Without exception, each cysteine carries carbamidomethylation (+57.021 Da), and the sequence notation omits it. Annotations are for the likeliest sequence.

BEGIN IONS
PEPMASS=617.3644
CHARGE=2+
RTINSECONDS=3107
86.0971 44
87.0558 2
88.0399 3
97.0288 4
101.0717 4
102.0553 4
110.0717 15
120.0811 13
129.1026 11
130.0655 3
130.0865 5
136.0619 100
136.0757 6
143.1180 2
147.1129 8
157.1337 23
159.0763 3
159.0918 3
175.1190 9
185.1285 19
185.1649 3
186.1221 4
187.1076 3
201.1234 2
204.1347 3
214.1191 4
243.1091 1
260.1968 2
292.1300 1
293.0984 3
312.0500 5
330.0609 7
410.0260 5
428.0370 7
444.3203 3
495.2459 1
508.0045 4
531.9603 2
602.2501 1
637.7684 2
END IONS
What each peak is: {"86.0971": "immonium L/I", "87.0558": "immonium N", "101.0717": "immonium Q", "129.1026": "y1-H2O+", "130.0865": "y1-NH3+", "136.0757": "immonium Y", "147.1129": "y1+", "157.1337": "a2+", "185.1285": "b2+", "260.1968": "y2+", "444.3203": "y4+"}
Likeliest peptide: ALVNTYQALLK
Probability: 90%
Alternatives: n/a
Modifications: none
Error: +1.1 ppm
Intensity explained: 37%
Neutral mass: 1232.714 Da

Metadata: The peptides result from digestion with trypsin.